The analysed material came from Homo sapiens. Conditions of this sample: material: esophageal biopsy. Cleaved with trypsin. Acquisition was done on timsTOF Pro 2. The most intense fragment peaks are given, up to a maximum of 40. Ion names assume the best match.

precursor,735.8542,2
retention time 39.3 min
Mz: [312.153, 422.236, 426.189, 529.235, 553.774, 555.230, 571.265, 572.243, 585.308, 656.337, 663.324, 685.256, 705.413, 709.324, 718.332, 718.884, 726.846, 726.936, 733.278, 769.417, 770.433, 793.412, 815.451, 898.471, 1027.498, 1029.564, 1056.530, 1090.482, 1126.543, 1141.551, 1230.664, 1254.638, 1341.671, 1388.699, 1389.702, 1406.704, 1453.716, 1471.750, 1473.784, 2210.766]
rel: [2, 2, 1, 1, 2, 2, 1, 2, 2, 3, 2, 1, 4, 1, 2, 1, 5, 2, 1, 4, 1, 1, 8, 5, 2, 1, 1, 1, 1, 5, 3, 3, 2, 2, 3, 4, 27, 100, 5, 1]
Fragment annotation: 422.24 is y3, 585.31 is y4, 656.34 is y5, 769.42 is y6, 898.47 is y7, 1027.50 is y8, 1141.55 is y9, 1254.64 is y10, 1341.67 is y11, 312.15 is b3-H2O, 555.23 is b5-H2O, 685.26 is b6-NH3, 726.85 is precursor-H2O^2
Best hit: ESLNEELAYM[Oxidation]KK
ID confidence: almost certain, 99%
Calculated mass: 1469.7072 Da; Matched intensity: 17%; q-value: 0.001; Neutral mass: 1469.694 Da